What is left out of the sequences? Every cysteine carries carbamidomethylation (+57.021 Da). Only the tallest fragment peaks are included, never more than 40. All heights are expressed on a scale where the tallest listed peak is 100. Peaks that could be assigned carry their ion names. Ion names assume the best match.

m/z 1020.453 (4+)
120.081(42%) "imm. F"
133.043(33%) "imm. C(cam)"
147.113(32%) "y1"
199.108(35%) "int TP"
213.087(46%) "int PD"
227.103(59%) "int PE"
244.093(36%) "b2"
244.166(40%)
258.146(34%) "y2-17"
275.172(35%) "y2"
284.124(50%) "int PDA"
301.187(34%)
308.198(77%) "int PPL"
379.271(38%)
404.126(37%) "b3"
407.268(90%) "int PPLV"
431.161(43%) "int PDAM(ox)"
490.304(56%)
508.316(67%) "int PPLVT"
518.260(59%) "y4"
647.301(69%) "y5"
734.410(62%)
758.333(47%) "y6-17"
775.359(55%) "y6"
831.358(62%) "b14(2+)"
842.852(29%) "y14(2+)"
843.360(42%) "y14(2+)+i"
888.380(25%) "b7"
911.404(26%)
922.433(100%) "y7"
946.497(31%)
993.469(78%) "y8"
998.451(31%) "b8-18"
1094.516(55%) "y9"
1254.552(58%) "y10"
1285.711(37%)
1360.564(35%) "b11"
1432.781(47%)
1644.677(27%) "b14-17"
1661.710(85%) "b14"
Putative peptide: NECFLSHKDDNPGFPPLVTPEPDAM(ox)CTAFQENEQK
Match confidence: 90%
Modifications: oxidation on M25
Elemental formula: C175H260N46O61S3
Matched intensity: 81%
From protein: Albumin (ALB, A0A6J2DJK1)
Protein positions: 123-157
Residues the ladder does not order: N1-E2, F4-H7, K8-N11, P12-F14, P15-E21, P22-M25, N32-E33

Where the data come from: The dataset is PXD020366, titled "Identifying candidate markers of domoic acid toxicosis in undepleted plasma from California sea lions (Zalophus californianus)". Material from Zalophus californianus was analysed. Plasma diluted, reduced (DTT), alkylated (chloroacetamide), LysC/trypsin digested, C18 spin-column cleanup; nanoLC C18 65 min gradient on Orbitrap Fusion Lumos, positive mode, data-dependent HCD, high-resolution MS1 and MS2, label-free MS1 quantification. The sample: material: plasma, undepleted. Peptides were generated by digestion with trypsin. Spectrometer: Orbitrap Fusion Lumos.